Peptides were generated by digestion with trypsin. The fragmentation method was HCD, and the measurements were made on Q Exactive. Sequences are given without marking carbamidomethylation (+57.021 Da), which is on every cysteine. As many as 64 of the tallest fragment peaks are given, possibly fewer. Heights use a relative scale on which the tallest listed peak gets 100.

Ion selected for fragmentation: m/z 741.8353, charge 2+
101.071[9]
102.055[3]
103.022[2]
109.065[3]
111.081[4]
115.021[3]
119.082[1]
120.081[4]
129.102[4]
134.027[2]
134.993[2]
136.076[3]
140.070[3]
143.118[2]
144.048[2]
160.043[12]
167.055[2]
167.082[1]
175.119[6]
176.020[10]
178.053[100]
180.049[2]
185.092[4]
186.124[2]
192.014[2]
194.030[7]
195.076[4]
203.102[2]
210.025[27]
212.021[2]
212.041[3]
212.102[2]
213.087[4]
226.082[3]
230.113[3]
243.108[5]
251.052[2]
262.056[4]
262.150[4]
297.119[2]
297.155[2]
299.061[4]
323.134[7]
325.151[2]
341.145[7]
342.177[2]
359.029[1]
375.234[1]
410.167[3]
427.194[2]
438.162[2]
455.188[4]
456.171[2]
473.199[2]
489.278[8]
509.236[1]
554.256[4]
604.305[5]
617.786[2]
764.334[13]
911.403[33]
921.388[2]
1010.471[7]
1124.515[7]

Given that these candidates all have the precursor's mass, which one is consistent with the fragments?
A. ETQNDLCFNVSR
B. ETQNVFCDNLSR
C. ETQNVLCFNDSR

Chosen: B (ETQNVFCDNLSR). How many b and y ions does each candidate match? 5 for A, 10 for B and 6 for C.

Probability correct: 0.99
Marked peaks: 175.12 is y1, 262.15 is y2, 375.23 is y3, 489.28 is y4, 604.31 is y5, 764.33 is y6, 911.40 is y7, 1010.47 is y8, 1124.52 is y9, 473.20 is b4, 617.79 is y10-H2O++, 213.09 is b2-H2O, 341.15 is b3-H2O, 455.19 is b4-H2O, 456.17 is b4-NH3, 554.26 is b5-H2O, 102.06 is a1, 203.10 is a2, 342.18 is internal-QNV, 101.07 is Q immonium, 120.08 is F immonium